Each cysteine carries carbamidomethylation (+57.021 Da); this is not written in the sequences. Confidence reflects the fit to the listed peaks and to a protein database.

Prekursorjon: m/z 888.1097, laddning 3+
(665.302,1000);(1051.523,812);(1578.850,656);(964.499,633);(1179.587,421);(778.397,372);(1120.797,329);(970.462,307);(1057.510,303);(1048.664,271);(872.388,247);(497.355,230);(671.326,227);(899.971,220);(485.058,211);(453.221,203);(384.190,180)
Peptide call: DIWPTTEEIAEVVQSSVLPDMFR, probable
Calculated mass: 2661.2996 Da
Backbone bonds with an ion: 6 of 22
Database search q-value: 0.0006
Neutral mass: 2661.307 Da
Peak assignments: 453.221 is y3 | 665.302 is y5 | 671.326 is int PTTEEI | 778.397 is y6 | 964.499 is y8 | 1051.523 is y9 | 1179.587 is y10

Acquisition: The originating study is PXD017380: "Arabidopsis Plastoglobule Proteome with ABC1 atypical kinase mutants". The biological source of the sample is Arabidopsis thaliana. Conditions of this sample: strain: Col-0; time: 2.5 weeks growth; medium: soil, 16 hour photoperiod. The protease here was trypsin. What were the spectra measured on? Q Exactive.